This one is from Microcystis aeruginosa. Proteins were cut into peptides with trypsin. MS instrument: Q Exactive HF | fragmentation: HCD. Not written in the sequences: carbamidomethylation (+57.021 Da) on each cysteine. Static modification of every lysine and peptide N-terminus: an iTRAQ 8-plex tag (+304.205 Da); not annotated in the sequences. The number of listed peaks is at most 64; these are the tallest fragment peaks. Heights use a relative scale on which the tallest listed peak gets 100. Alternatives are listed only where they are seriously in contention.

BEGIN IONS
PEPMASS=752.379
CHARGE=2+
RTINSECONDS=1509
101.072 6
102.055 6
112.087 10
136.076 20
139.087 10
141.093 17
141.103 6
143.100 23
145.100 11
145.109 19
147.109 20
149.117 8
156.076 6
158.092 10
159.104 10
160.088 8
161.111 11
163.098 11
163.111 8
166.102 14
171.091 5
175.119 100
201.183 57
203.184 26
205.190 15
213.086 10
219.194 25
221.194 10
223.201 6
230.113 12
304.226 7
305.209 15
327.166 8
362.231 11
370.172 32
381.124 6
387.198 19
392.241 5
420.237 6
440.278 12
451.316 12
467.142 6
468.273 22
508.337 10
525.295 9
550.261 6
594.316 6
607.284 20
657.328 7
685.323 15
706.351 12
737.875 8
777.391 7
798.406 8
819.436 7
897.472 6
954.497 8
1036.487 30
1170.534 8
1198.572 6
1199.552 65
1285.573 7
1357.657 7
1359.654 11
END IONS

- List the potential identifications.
  YGCIVGYPDR
Estimated confidence: 0.99

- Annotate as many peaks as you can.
  112.087 immonium R-NH3; 136.076 immonium Y; 158.092 y1-NH3; 175.119 y1; 370.172 y3-NH3; 387.198 y3; 440.278 a1; 468.273 b1; 525.295 b2; 550.261 y4; 607.284 y5; 657.328 a3; 685.323 b3; 706.351 y6; 798.406 b4; 819.436 y7; 897.472 b5; 954.497 b6; 1036.487 y9

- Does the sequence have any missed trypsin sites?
  None.

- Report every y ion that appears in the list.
  y1, y3, y4, y5, y6, y7 and y9.